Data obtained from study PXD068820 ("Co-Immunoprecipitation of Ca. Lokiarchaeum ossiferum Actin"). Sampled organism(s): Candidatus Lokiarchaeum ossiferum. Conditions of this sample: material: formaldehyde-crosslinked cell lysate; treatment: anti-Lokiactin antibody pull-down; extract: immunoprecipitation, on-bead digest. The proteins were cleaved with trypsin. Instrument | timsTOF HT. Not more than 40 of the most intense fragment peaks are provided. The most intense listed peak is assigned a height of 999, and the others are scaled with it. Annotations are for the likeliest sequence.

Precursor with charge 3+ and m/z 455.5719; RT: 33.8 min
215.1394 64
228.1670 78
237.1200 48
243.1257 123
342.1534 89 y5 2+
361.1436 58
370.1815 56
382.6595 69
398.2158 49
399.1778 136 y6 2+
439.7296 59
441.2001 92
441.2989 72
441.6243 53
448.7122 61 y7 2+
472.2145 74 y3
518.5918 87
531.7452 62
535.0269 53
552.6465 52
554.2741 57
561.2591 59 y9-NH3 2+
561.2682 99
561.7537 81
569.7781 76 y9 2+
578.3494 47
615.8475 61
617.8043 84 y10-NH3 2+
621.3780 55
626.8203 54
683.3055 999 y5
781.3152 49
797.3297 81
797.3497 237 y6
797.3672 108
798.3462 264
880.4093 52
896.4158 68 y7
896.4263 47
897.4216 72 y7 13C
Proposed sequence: ILEIVNPNC[+57.0215]HR
How sure: confident
Mods: carbamidomethylation on C9
Share of listed intensity explained: 48%
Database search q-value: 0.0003
Protein's organism: Candidatus Lokiarchaeum
Neutral mass: 1363.694 Da
Order not fixed by the main ion series: E3-I4, P7-N8, C9-R11